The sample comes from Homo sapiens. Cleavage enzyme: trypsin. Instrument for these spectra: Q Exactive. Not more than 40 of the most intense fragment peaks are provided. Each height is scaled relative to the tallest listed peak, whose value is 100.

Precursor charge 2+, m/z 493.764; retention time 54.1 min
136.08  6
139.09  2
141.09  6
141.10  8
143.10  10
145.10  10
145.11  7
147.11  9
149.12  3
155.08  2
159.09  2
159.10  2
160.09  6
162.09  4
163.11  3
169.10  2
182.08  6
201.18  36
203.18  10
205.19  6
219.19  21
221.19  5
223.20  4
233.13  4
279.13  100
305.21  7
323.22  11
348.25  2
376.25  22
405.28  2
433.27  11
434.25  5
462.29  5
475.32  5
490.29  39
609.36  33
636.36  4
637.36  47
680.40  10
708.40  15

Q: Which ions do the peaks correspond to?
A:
y1 182.08
y2 279.13
b1 376.25
b2 433.27
b3 490.29
b4 637.36
b5 708.40
a1 348.25
a2 405.28
a3 462.29
a4 609.36
a5 680.40
int. AP-CO 141.10
int. AP 169.10
imm(Y) 136.08
intact tag 305.21

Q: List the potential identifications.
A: [+304.2054]-AGGFAPY (98%)